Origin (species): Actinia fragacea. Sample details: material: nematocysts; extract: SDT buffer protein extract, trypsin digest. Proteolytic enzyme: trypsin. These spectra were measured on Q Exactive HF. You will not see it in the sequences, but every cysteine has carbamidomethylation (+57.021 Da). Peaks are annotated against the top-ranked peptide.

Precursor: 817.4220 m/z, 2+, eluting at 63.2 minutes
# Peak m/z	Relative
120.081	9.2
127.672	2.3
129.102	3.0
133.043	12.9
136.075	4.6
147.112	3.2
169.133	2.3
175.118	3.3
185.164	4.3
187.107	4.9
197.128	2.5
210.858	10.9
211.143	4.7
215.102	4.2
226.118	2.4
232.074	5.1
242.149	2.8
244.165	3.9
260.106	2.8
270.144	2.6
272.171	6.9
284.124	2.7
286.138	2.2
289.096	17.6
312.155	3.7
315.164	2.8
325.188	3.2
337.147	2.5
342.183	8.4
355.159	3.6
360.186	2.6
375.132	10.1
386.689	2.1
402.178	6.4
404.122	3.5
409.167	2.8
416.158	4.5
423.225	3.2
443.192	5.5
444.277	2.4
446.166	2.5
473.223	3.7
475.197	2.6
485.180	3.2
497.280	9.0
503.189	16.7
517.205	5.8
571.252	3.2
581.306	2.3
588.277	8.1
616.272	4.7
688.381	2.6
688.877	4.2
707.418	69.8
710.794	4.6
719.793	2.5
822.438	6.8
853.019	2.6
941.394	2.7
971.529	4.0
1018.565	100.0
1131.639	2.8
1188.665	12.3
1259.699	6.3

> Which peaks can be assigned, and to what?
- y1, 175.12
- y2, 272.17
- y4, 497.28
- y6, 707.42
- y7, 822.44
- y9, 1018.57
- y10, 1131.64
- y11, 1188.67
- y12, 1259.70
- b2, 215.10
- b3, 375.13
- b4, 446.17
- b5, 503.19
- b6, 616.27
- b5-H2O, 485.18
- a2, 187.11
- a5, 475.20
- a6, 588.28
- int PV-CO, 169.13
- int PV, 197.13
- int LP, 211.14
- int PQ, 226.12
- int CA, 232.07
- int AGL, 242.15
- int VC, 260.11
- int CAG, 289.10
- int PVD, 312.16
- int CAGL, 402.18
- immonium C(cam), 133.04

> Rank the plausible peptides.
DVCAGLPVDPLPQPR, very high, 99%

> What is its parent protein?
Urocanate hydratase (LOC116301404, A0A6P8IHL3, Actinia tenebrosa), residues 51 to 65.

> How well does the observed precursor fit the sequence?
The theoretical m/z is 817.4220, which gives an error of 0.0 ppm.

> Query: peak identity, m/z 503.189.
What appears at m/z 503.189 is b5, namely the first 5 residues (DVCAG), charge 1+.

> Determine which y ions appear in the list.
y1, y2, y4, y6, y7, y9, y10, y11 and y12.